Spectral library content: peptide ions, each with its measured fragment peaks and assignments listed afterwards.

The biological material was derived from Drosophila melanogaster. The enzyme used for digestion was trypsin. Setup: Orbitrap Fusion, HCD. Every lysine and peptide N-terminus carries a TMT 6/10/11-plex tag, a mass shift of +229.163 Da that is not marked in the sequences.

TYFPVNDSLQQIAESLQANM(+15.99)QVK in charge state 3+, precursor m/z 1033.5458
mz 641.349 intens 999 (b3)
mz 376.275 intens 824 (y1)
mz 230.170 intens 775 (cleaved tag)
mz 837.470 intens 500 (b5)
mz 1153.568 intens 257 (b8)
mz 871.520 intens 255 (y6-64)
mz 1066.538 intens 251 (b7)
mz 818.428 intens 236
mz 719.359 intens 233
mz 1266.653 intens 230 (b9)
mz 494.281 intens 222 (b2)
mz 588.319 intens 208
mz 475.344 intens 199 (y2)
mz 800.482 intens 186 (y5-64)
mz 1135.560 intens 170 (b8-18)
mz 999.576 intens 165 (y7-64)
mz 1394.712 intens 165 (b10)
mz 603.402 intens 151 (y3)
mz 1314.147 intens 151
mz 175.119 intens 134
mz 747.361 intens 133
mz 761.889 intens 131
mz 686.439 intens 127 (y4-64)
mz 120.081 intens 124 (F immonium)
mz 951.512 intens 124 (b6)
mz 242.150 intens 122 (internal LQ)
mz 331.217 intens 119 (b1)
mz 1399.769 intens 111 (y11-64)
mz 546.380 intens 110
mz 240.097 intens 109
mz 931.512 intens 109
mz 577.289 intens 107
mz 613.354 intens 107 (a3)
mz 369.705 intens 104
mz 1133.582 intens 102
mz 426.197 intens 101 (internal PVND)
mz 864.480 intens 100 (y5)
mz 257.124 intens 99 (internal QQ)
mz 232.140 intens 96
mz 239.114 intens 95
mz 1086.588 intens 93
mz 1199.691 intens 92 (y9-64)
mz 846.431 intens 90
mz 568.284 intens 90
mz 809.475 intens 85 (a5)
mz 935.517 intens 84 (y6)
mz 489.359 intens 84
mz 299.098 intens 84
mz 1063.574 intens 84 (y7)
mz 586.375 intens 83 (y3-17)
mz 533.773 intens 82
mz 248.180 intens 80
mz 689.356 intens 77
mz 543.333 intens 77
mz 173.391 intens 77
mz 647.428 intens 76
mz 311.171 intens 76 (internal PVN)
mz 315.259 intens 74
mz 201.123 intens 72 (internal SL)
mz 1298.668 intens 72
mz 270.108 intens 71
mz 230.077 intens 71 (internal ND)
mz 1046.547 intens 69 (y7-17)
mz 982.553 intens 68
How sure: very high

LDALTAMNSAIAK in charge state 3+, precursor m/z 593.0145
mz 447.313 intens 999 (y2)
mz 814.488 intens 634 (b6)
mz 376.276 intens 577 (y1)
mz 560.397 intens 571 (y3)
mz 743.451 intens 369 (b5)
mz 669.414 intens 367
mz 725.440 intens 353 (b5-18)
mz 642.403 intens 330 (b4)
mz 529.319 intens 275 (b3)
mz 631.435 intens 218 (y4)
mz 489.360 intens 212
mz 363.223 intens 212
mz 796.477 intens 190 (b6-18)
mz 737.477 intens 185
mz 398.742 intens 178
mz 945.528 intens 175 (b7)
mz 230.170 intens 165 (cleaved tag)
mz 636.429 intens 148
mz 458.281 intens 141 (b2)
mz 768.482 intens 130
mz 718.467 intens 129 (y5)
mz 598.376 intens 127
mz 430.286 intens 86 (a2)
mz 426.263 intens 82
mz 832.510 intens 82 (y6)
mz 926.552 intens 82
mz 564.800 intens 76
mz 202.082 intens 71 (internal NS)
mz 699.424 intens 67
mz 315.112 intens 64 (internal MNS-18)
mz 384.744 intens 62
mz 454.774 intens 58
mz 246.091 intens 58 (internal MN)
mz 372.229 intens 56
mz 184.072 intens 53 (internal NS-18)
mz 573.805 intens 51
mz 335.210 intens 51
mz 869.530 intens 45
mz 614.408 intens 45 (y4-17)
mz 786.493 intens 43 (a6)
mz 893.567 intens 42
mz 770.461 intens 37
mz 1059.571 intens 34 (b8)
mz 343.254 intens 34 (b1)
mz 435.268 intens 34
mz 221.129 intens 32
mz 668.411 intens 30
mz 386.149 intens 30
mz 273.119 intens 29 (internal NSA)
mz 157.134 intens 28
mz 715.456 intens 27 (a5)
mz 120.081 intens 26
mz 641.421 intens 26
mz 341.182 intens 25
mz 240.134 intens 25
mz 994.614 intens 23
mz 175.090 intens 23
mz 446.309 intens 23
mz 255.109 intens 22 (internal NSA-18)
mz 1128.592 intens 21 (b9-18)
mz 836.545 intens 21
mz 701.438 intens 21 (y5-17)
mz 333.123 intens 20 (internal MNS)
mz 375.272 intens 20
How sure: very high

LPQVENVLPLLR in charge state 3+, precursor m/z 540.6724
mz 568.365 intens 999 (b3)
mz 498.339 intens 814 (y4)
mz 343.254 intens 734 (b1)
mz 611.423 intens 381 (y5)
mz 825.538 intens 339
mz 668.436 intens 289
mz 667.433 intens 281 (b4)
mz 457.333 intens 262
mz 175.119 intens 250 (y1)
mz 230.170 intens 240 (cleaved tag)
mz 911.522 intens 239
mz 797.479 intens 186
mz 824.535 intens 183 (y7)
mz 211.144 intens 169 (internal LP)
mz 954.581 intens 164
mz 910.520 intens 147 (b6)
mz 315.259 intens 146 (a1)
mz 796.476 intens 145 (b5)
mz 481.313 intens 133 (y4-17)
mz 183.149 intens 106 (internal LP-28)
mz 711.496 intens 103
mz 284.686 intens 101
mz 226.082 intens 97 (internal EN-18)
mz 710.492 intens 94 (y6)
mz 640.442 intens 91
mz 376.275 intens 91
mz 186.123 intens 90 (internal NV-28)
mz 639.438 intens 84 (a4)
mz 271.176 intens 83 (y2-17)
mz 505.799 intens 81
mz 244.093 intens 78 (internal EN)
mz 249.673 intens 78 (y4^2+)
mz 120.081 intens 76
mz 226.118 intens 76 (internal PQ)
mz 343.161 intens 75 (internal VEN)
mz 229.118 intens 72 (internal VE)
mz 280.129 intens 66
mz 953.578 intens 65 (y8)
mz 324.227 intens 63 (internal LPL)
mz 311.710 intens 60
mz 440.308 intens 60 (b2)
mz 401.287 intens 59 (y3)
mz 214.118 intens 58 (internal NV)
mz 288.202 intens 55 (y2)
mz 442.323 intens 53
mz 334.722 intens 52
mz 334.221 intens 51
mz 1010.590 intens 49
mz 301.141 intens 44
mz 210.149 intens 43
mz 229.170 intens 43
mz 568.272 intens 43 (internal PQVEN)
mz 936.566 intens 43
mz 497.328 intens 42
mz 651.410 intens 40
mz 270.689 intens 38
mz 650.407 intens 37 (b4-17)
mz 158.092 intens 37 (y1-17)
mz 808.511 intens 37
mz 220.657 intens 36
mz 136.076 intens 36
mz 964.551 intens 35
mz 622.411 intens 35
mz 227.175 intens 34 (internal LL)
How sure: very high

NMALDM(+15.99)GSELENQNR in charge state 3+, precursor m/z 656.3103
mz 774.401 intens 999 (b5)
mz 546.291 intens 967 (b3)
mz 230.170 intens 886 (cleaved tag)
mz 779.363 intens 686
mz 475.254 intens 481 (b2)
mz 893.407 intens 459
mz 660.307 intens 449 (y5)
mz 533.296 intens 405
mz 531.264 intens 405 (y4)
mz 659.375 intens 405 (b4)
mz 773.391 intens 402 (y6)
mz 175.119 intens 360 (y1)
mz 344.213 intens 343 (b1)
mz 376.276 intens 336
mz 960.483 intens 320
mz 248.181 intens 246
mz 664.336 intens 231
mz 902.434 intens 231 (y7)
mz 624.872 intens 230
mz 229.118 intens 212 (internal LD)
mz 316.150 intens 204
mz 1046.487 intens 185 (y9)
mz 462.258 intens 173
mz 184.097 intens 163
mz 298.140 intens 158
mz 964.443 intens 157
mz 263.070 intens 153 (internal DM(+15.99))
mz 642.356 intens 147
mz 743.405 intens 144
mz 199.071 intens 141 (internal SE-18)
mz 361.211 intens 130
mz 539.340 intens 129
mz 750.345 intens 114
mz 447.259 intens 110 (a2)
mz 1033.466 intens 108
mz 518.296 intens 107 (a3)
mz 514.237 intens 102 (y4-17)
mz 721.359 intens 99
mz 936.448 intens 98
mz 182.045 intens 98
mz 417.220 intens 98 (y3)
mz 367.229 intens 97
mz 420.780 intens 95
mz 247.129 intens 94
mz 211.108 intens 93
mz 359.213 intens 92
mz 989.465 intens 92 (y8)
mz 217.082 intens 92 (internal SE)
mz 183.113 intens 91
mz 444.302 intens 90
mz 158.093 intens 89 (y1-17)
mz 884.423 intens 88 (y7-18)
mz 514.298 intens 85
mz 725.394 intens 83
mz 419.244 intens 83
mz 136.076 intens 82
mz 434.778 intens 82
mz 272.135 intens 80 (y2-17)
mz 289.162 intens 79 (y2)
mz 472.297 intens 77
mz 720.356 intens 76
mz 699.423 intens 74
mz 256.093 intens 73
mz 331.218 intens 73
How sure: very high

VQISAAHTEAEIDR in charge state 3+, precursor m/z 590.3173
mz 799.490 intens 999 (b6)
mz 833.403 intens 964 (y7)
mz 728.453 intens 895 (b5)
mz 175.119 intens 638 (y1)
mz 457.298 intens 615 (b2)
mz 657.415 intens 573 (b4)
mz 732.355 intens 493 (y6)
mz 603.311 intens 461 (y5)
mz 570.383 intens 334 (b3)
mz 476.729 intens 293 (y8-18^2+)
mz 584.317 intens 247 (precursor-18^3+)
mz 329.239 intens 245 (b1)
mz 320.206 intens 227
mz 230.171 intens 223 (cleaved tag)
mz 639.405 intens 208 (b4-18)
mz 403.231 intens 196 (y3)
mz 710.442 intens 187 (b5-18)
mz 970.463 intens 185 (y8)
mz 700.458 intens 157 (a5)
mz 485.734 intens 131 (y8^2+)
mz 771.495 intens 127 (a6)
mz 468.778 intens 120 (b7^2+)
mz 273.120 intens 119 (y2-17)
mz 510.297 intens 118 (b8-18^2+)
mz 239.114 intens 106 (internal HT)
mz 532.274 intens 103 (y4)
mz 519.302 intens 103 (b8^2+)
mz 209.104 intens 102 (internal AH)
mz 843.387 intens 101
mz 542.388 intens 97 (a3)
mz 301.244 intens 96 (a1)
mz 714.344 intens 92 (y6-18)
mz 329.211 intens 91
mz 454.780 intens 88
mz 574.818 intens 82 (b9-18^2+)
mz 431.178 intens 81 (internal TEAE)
mz 789.377 intens 77
mz 815.392 intens 77 (y7-18)
mz 583.824 intens 75 (b9^2+)
mz 560.821 intens 74
mz 952.452 intens 71 (y8-18)
mz 158.093 intens 69 (y1-17)
mz 355.724 intens 68
mz 1041.500 intens 65 (y9)
mz 231.098 intens 62 (internal TE)
mz 496.299 intens 62
mz 386.204 intens 62 (y3-17)
mz 201.087 intens 61 (internal EA)
mz 619.342 intens 61 (b10^2+)
mz 674.859 intens 58 (b11-18^2+)
mz 181.109 intens 56 (internal AH-28)
mz 290.146 intens 54 (y2)
mz 302.135 intens 53 (internal TEA)
mz 1199.570 intens 51 (y11)
mz 229.153 intens 49
mz 683.864 intens 48 (b11^2+)
mz 512.247 intens 46 (y9-18^2+)
mz 330.130 intens 46 (internal EAE)
mz 610.337 intens 44 (b10-18^2+)
mz 346.266 intens 42
mz 629.420 intens 38 (a4)
mz 497.288 intens 38
mz 1112.537 intens 37 (y10)
mz 429.303 intens 35 (a2)
How sure: very high